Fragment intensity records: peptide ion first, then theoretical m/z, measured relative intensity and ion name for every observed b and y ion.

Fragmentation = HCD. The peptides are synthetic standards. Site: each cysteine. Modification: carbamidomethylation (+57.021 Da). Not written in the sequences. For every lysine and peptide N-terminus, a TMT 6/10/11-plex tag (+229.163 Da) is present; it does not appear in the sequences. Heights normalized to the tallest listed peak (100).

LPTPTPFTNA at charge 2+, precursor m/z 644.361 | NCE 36
204.098	14	y2
305.146	13	y3
343.254	53	b1
440.307	4	b2
452.214	2	y4
541.355	49	b3
549.267	15	y5
739.455	100	b5
983.576	12	b7
1084.624	5	b8

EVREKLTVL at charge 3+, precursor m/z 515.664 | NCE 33
359.213	50	b1
593.890	100	y8^2+

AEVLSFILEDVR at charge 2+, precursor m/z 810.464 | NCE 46
175.119	46	y1
274.187	100	y2
301.207	19	b1
389.214	5	y3
430.250	54	b2
518.257	1	y4
529.318	29	b3
631.341	2	y5
642.402	20	b4
729.434	23	b5
744.425	1	y6
876.503	8	b6
891.493	1	y7
978.525	2	y8
989.587	2	b7
1091.609	1	y9
1190.678	1	y10